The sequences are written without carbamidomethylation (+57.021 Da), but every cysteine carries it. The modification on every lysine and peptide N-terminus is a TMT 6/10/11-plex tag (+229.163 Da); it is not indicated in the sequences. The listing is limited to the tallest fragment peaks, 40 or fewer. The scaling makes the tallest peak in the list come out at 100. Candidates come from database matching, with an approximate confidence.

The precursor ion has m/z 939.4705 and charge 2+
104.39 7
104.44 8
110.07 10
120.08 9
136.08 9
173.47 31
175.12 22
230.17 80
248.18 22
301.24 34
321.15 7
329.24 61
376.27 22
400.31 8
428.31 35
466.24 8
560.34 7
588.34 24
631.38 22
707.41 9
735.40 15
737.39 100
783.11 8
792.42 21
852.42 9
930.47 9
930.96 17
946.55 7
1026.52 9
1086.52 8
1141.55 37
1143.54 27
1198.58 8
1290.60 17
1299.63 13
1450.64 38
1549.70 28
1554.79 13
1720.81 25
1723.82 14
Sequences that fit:
#1 VVCFGFSDGTLQYR	secure, 99%
Molecular formula: C82[13C]4H129N20[15N]O24S
Peaks accounted for:
737.39 → y6+
230.17 → cleaved tag
329.24 → b1+
1450.64 → y12+
1141.55 → b8+
428.31 → b2+
301.24 → a1+
1549.70 → y13+
1143.54 → y10+
588.34 → b3+
175.12 → y1+
792.42 → b5+
930.96 → parent-NH3++
1290.60 → y11+
735.40 → b4+
1299.63 → b10+
136.08 → immonium Y
120.08 → immonium F
852.42 → y7+
707.41 → a4+
930.47 → parent-H2O++
1026.52 → b7+
466.24 → y3+
400.31 → a2+
1086.52 → y9+
1198.58 → b9+
560.34 → a3+
321.15 → y2-NH3+

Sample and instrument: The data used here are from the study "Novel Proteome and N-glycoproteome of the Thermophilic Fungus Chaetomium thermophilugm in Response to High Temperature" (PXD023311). The sample analysed here came from Thermochaetoides thermophila. Experimental condition: strain: CGMCC 3.17990; material: mycelium; medium: CCM medium; time: 3 days growth; temperature: 30, 50 and 55 °C mixed in one TMT set; fraction: 2. The enzyme used for digestion was trypsin. The instrument in this experiment was Q Exactive Plus; ions were fragmented by HCD.